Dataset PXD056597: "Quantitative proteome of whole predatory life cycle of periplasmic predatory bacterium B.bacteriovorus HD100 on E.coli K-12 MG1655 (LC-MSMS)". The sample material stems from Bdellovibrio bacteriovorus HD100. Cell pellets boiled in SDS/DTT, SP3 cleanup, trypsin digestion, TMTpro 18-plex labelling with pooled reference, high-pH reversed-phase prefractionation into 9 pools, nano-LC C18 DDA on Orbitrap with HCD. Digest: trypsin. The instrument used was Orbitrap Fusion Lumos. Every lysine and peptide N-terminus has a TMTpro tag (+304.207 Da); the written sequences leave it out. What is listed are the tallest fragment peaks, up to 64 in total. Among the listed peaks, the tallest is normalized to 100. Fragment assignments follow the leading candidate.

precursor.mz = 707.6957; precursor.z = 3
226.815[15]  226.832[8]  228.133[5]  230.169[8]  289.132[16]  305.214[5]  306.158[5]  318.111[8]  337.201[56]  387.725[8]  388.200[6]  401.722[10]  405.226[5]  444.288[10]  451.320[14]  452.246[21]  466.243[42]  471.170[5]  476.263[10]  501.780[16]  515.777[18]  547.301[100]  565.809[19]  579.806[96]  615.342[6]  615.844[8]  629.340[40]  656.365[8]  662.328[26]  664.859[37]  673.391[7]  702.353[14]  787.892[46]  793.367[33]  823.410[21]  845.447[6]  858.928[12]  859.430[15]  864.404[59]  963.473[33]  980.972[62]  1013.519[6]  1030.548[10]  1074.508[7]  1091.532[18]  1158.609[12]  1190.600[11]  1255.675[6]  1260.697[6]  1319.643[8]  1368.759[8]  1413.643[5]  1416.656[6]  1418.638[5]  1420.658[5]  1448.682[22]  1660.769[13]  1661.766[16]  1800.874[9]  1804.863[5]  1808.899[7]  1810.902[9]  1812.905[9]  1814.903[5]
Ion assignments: 306.158 y2, 405.226 y3, 476.263 y4, 547.301 y5, 662.328 y6, 793.367 y7, 864.404 y8, 963.473 y9, 1091.532 y10, 1190.600 y11, 1319.643 y12, 1448.682 y13, 1660.769 y15, 673.391 b3, 337.201 b3++, 401.722 b4++, 466.243 b5++, 1030.548 b6, 515.777 b6++, 1158.609 b7, 579.806 b7++, 629.340 b8++, 664.859 b9++, 787.892 b11++, 823.410 b12++, 858.928 b13++, 289.132 y2-NH3, 388.200 y3-NH3, 1074.508 y10-NH3, 656.365 b3-NH3, 1013.519 b6-NH3, 228.133 int. VQ, 318.111 int. AMD, 471.170 int. PDEE, 305.214 cleaved tag, 859.430 b13++ M+1, 1661.766 y15 M+1
Peptide call: RPDEEVQVAMDAAVMR (99%)
Molecular formula: C82[13C]7H150N24[15N]2O29S2; Calculated monoisotopic mass: 2120.0679 Da; Error: -1.2 ppm; Measured neutral mass: 2120.065 Da; Order not fixed by the main ion series: P2-D3, M15-R16